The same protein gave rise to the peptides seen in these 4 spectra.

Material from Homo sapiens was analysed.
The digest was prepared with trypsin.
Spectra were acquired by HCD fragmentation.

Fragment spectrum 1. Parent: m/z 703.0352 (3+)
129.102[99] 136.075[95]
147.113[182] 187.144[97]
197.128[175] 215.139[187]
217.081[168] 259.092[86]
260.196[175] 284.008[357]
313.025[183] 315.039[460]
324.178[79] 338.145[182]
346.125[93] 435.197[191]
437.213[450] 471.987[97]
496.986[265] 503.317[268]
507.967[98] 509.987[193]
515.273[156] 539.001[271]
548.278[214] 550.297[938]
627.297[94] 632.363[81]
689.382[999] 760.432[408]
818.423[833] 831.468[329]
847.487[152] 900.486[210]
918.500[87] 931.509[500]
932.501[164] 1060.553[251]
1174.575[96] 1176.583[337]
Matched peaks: y1 +K (147.113); y2 +L (260.196); y5 +GSV (503.317); y6 +E (632.363); y7 +G (689.382); y8 +E (818.423); y9 +L (931.509); y10 +E (1060.553); b3 +(+42.01)-GTH (338.145); b4 +V (437.213); b5 +L (550.297); b6^2+ +P (324.178); b7 +I (760.432); b8 +A (831.468); b9 +S (918.500); b11 +EE (1176.583); y1-H2O (129.102); y4-NH3^2+ (215.139); b9-H2O (900.486); b10-H2O^2+ (515.273); internal-SE (217.081); internal-EE (259.092); internal-SEE (346.125); internal-PIASEE (627.297)
Sequence: (+42.01)-GTHVLPIASEELEGEGSVLK
Posterior probability: 0.99

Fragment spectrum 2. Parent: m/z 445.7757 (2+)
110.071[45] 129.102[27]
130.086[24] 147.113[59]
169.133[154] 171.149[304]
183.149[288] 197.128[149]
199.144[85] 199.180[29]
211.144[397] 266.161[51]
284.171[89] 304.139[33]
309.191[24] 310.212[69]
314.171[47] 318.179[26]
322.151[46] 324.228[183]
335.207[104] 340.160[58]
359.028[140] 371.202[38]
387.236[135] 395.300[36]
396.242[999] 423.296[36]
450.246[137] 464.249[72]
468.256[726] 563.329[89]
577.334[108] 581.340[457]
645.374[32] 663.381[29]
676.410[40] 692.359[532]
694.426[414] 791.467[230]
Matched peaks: y1 +K (147.113); y2 +H (284.171); y3 +S (371.202); y4 +P (468.256); y5 +L (581.340); y6 +L (694.426); y7^2+ +P (396.242); b2 +VP (197.128); b3 +L (310.212); b4 +L (423.296); y1-H2O (129.102); y1-NH3 (130.086); y2-H2O (266.161); y4-H2O (450.246); y5-H2O (563.329); y6-H2O (676.410); y7-H2O^2+ (387.236); a2 (169.133); a4 (395.300); internal-PL-CO (183.149); internal-PL (211.144); internal-PSH-H2O (304.139); internal-PSH (322.151); internal-PLL (324.228); internal-PLLPSH (645.374); immonium H (110.071)
Sequence: VPLLPSHK
Posterior probability: 0.99

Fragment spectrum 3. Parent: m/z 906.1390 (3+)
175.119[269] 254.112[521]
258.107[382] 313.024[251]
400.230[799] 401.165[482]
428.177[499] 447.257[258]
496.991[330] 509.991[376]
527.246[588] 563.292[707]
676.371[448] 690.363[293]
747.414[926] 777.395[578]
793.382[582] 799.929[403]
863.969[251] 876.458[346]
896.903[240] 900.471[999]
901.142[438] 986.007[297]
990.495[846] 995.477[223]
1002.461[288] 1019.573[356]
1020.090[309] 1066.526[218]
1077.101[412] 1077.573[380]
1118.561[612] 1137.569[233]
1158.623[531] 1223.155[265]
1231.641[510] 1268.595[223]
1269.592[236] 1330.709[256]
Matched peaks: y1 +R (175.119); y3 +PQ (400.230); y4 +Y (563.292); y5 +L (676.371); y6 +A (747.414); y7 +E (876.458); y8 +N (990.495); y9 +Q (1118.561); y10 +L (1231.641); y11 +V (1330.709); y17^2+ (1019.573); y18^2+ +D (1077.101); y19^2+ +Y (1158.623); y20^2+ +E (1223.155); b3 +(+42.01)-TQE (401.165); b13^2+ (799.929); b14^2+ +Q (863.969); b18^2+ (1077.573); b2-H2O (254.112); p-NH3^3+ (900.471); internal-QE (258.107)
Sequence: (+42.01)-TQEYDNKRPVLVLQNEALYPQR
Posterior probability: 0.99

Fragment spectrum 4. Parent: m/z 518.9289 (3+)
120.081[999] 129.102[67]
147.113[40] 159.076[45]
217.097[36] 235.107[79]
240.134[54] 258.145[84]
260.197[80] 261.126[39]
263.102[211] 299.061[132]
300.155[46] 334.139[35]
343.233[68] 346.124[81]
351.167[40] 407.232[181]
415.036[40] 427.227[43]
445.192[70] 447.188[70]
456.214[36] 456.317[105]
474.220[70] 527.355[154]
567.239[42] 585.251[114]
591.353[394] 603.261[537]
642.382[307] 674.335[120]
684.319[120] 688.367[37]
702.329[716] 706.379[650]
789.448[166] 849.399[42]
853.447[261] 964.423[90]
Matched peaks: y1 +K (147.113); y2 +L (260.197); y3 +M(+15.99) (407.232); y5 +AL (591.353); y6 +D (706.379); y7 +F (853.447); y7^2+ (427.227); b2 +KE (258.145); b4 +SE (474.220); b5 +E (603.261); b6 +V (702.329); b7 +F (849.399); b8 +D (964.423); y1-H2O (129.102); y3-CH4SO (343.233); y4-CH4SO (456.317); y5-CH4SO (527.355); y6-CH4SO (642.382); y6-H2O (688.367); y7-CH4SO (789.448); b2-H2O (240.134); b5-H2O (585.251); b6-H2O (684.319); a6 (674.335); internal-FD-CO (235.107); internal-LM(+15.99) (261.126); internal-FD (263.102); internal-DAL (300.155); internal-FDA (334.139); internal-ESE (346.124); internal-SEEV (445.192); internal-DALM(+15.99) (447.188); immonium F (120.081)
Sequence: KESEEVFDALM(+15.99)LK
Posterior probability: 0.99

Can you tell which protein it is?
Grainyhead-like protein 1 homolog (GRHL1, Q9NZI5).

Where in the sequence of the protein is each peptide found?
TQEYDNKRPVLVLQNEALYPQR (2-23), VPLLPSHK (446-453), GTHVLPIASEELEGEGSVLK (485-504), KESEEVFDALMLK (537-549).

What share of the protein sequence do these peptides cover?
Out of 618 residues, 63; that is 10%.